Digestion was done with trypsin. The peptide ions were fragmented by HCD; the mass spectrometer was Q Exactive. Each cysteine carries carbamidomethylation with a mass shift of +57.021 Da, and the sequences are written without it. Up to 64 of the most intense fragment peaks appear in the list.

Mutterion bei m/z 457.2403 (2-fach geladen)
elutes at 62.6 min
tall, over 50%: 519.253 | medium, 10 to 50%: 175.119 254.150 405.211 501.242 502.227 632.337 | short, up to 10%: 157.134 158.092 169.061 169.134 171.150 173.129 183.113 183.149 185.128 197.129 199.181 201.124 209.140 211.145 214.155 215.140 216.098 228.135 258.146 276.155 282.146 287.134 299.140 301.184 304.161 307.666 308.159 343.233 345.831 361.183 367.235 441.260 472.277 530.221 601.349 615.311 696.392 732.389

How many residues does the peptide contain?
Peptide length = 8 residues.

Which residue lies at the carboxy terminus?
Arginine (R)

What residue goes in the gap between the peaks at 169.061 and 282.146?
A residue mass of 113.084, that of leucine or isoleucine (L/I), matches the observed gap of 113.085.

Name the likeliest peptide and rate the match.
[Gln->pyro-Glu]-QGIINTER
Confidence: 0.99
Other contenders: none in contention

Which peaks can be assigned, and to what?
y1-NH3 (158.092) | b2 (169.061) | y1 (175.119) | int(NT) (216.098) | int(IN) (228.135) | a3 (254.150) | b3 (282.146) | y2-NH3 (287.134) | y2 (304.161) | y5-H2O(2+) (307.666) | y5-NH3(2+) (308.159) | y3 (405.211) | y4-H2O (501.242) | y4-NH3 (502.227) | y4 (519.253) | y5-NH3 (615.311) | y5 (632.337)

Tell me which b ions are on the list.
b2 and b3.